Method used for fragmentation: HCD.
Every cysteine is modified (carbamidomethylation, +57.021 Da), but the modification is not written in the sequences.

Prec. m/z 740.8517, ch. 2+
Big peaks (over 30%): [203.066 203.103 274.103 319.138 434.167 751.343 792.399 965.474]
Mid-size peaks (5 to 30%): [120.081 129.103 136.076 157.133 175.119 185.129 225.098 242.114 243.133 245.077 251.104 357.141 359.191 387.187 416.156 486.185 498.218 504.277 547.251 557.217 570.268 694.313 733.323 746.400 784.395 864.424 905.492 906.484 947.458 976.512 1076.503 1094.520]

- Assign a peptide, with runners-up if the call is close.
  SDALETLGFLN[Deamidated]HY
Assignment confidence: firm

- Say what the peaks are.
  120.08: imm. F
136.08: imm. Y
157.13: int. AL-CO
185.13: int. AL
203.07: b2
243.13: int. LE
274.10: b3
319.14: y2
359.19: a4
387.19: b4
416.16: y3-H2O
434.17: y3
498.22: b5-H2O
547.25: y4
694.31: y5
751.34: y6
864.42: y7
947.46: y8-H2O
965.47: y8
1076.50: y9-H2O
1094.52: y9

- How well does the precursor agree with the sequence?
  By calculation the m/z is 740.8514, which means an error of +0.5 ppm.